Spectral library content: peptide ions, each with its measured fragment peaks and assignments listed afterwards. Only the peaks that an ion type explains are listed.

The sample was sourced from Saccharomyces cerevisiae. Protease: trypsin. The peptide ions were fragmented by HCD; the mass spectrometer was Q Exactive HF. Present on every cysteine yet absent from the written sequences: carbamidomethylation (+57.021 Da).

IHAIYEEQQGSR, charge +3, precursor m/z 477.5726
110.072 24 immonium H
136.076 73 immonium Y
158.093 12 y1-NH3
175.119 24 y1
209.103 13 int(HA)
241.082 13 int(EE-H2O)
251.151 48 b2
259.092 5 int(EE)
262.151 10 y2
265.118 5 int(YE-CO)
279.143 12 y5-H2O^2
293.112 6 int(YE)
302.146 6 y3-NH3
304.176 5 b3-H2O
319.173 81 y3
322.188 100 b3
407.278 16 a4
429.221 10 y4-H2O
430.204 29 y4-NH3
435.273 49 b4
447.232 75 y4
485.253 14 int(HAIY)
557.277 7 y5-H2O
558.264 43 y5-NH3
570.344 13 a5
575.289 33 y5
598.336 34 b5
686.323 7 y6-H2O
699.382 7 a6
704.334 18 y6
727.380 35 b6
833.369 5 y7
856.418 12 b7
Confidence: 0.99